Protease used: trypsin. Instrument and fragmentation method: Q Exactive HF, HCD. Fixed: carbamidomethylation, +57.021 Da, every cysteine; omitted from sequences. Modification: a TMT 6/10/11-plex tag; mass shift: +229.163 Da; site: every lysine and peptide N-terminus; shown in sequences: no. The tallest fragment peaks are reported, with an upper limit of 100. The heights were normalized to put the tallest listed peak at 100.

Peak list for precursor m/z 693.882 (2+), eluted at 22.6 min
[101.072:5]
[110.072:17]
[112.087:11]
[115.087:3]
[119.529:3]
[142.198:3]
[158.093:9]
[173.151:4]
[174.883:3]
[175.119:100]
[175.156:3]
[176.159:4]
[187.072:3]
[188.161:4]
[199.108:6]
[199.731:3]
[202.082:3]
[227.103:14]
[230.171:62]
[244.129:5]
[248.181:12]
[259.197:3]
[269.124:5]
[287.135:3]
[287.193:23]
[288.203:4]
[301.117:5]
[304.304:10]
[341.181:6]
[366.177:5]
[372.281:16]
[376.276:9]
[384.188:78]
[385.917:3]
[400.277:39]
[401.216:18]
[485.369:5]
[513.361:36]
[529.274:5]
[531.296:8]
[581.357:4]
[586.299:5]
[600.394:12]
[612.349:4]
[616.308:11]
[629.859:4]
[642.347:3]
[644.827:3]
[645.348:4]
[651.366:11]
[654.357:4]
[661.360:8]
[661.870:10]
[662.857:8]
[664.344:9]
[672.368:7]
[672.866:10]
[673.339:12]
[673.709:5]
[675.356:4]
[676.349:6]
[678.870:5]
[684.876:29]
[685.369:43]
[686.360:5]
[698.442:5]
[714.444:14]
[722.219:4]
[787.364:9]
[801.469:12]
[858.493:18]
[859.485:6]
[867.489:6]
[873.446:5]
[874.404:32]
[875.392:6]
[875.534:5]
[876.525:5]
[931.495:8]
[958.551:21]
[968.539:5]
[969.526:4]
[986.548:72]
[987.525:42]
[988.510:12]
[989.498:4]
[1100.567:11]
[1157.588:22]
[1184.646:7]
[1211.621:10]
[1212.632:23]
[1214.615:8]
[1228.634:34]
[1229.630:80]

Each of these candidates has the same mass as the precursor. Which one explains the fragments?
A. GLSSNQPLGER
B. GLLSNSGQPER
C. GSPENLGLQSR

Option B, GLLSNSGQPER.

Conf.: firm
What each peak is: y1 175.119; y3 401.216; y4 529.274; y5 586.299; y7 787.364; y8 874.404; y10 1100.567; b1 287.193; b2 400.277; b3 513.361; b4 600.394; b5 714.444; b6 801.469; b7 858.493; b8 986.548; y1-NH3 158.093; y2-NH3 287.135; y3-NH3 384.188; b8-H2O 968.539; b8-NH3 969.526; a1 259.197; a2 372.281; a3 485.369; a8 958.551; p-H2O^2 684.876; p-NH3^2 685.369; internal PE-CO 199.108; internal SN 202.082; internal PE 227.103; immonium Q 101.072; immonium R-NH3 112.087; cleaved tag 230.171